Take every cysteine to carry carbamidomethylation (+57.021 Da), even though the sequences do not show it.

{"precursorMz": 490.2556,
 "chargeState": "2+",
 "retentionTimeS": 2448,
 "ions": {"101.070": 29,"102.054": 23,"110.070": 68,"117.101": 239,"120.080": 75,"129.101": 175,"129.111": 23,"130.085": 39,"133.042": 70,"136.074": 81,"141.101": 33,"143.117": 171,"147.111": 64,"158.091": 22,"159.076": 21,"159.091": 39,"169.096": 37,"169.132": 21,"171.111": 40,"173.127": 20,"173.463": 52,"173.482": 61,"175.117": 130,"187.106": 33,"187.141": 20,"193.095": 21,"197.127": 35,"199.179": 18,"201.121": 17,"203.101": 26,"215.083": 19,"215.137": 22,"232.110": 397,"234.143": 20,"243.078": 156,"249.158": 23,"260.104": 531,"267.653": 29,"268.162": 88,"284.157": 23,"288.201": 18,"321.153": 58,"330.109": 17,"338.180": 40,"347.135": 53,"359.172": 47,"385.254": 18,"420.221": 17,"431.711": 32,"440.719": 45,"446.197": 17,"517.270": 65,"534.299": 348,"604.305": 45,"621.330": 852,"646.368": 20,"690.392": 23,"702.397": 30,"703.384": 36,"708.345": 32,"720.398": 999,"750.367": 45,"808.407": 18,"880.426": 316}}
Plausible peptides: {"VCVSPVYR": "99%"}
Modified residues: only the fixed ones
Monoisotopic mass: 978.4957 Da
Bonds covered: 6 of 7
Measured neutral mass: 978.497 Da
Stretches of unproven order: P5-V6
Assigned peaks: 175.117 (y1+), 338.180 (y2+), 534.299 (y4+), 267.653 (y4++), 621.330 (y5+), 720.398 (y6+), 880.426 (y7+), 440.719 (y7++), 260.104 (b2+), 359.172 (b3+), 158.091 (y1-NH3+), 321.153 (y2-NH3+), 420.221 (y3-NH3+), 517.270 (y4-NH3+), 604.305 (y5-NH3+), 431.711 (y7-H2O++), 232.110 (a2+), 169.096 (int. VS-H2O), 169.132 (int. PV-CO), 187.106 (int. VS), 197.127 (int. PV), 284.157 (int. VSP), 347.135 (int. CVS), 129.111 (immonium R), 133.042 (immonium C(cam)), 136.074 (immonium Y)

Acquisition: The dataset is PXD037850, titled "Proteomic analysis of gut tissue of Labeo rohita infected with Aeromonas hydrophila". organism=Labeo rohita. Conditions of this sample: material: intestine tissue; treatment: vehicle (PBS injection); time: 48 hours post infection. Enzyme: trypsin. Instrument = Orbitrap Fusion; fragmentation = HCD.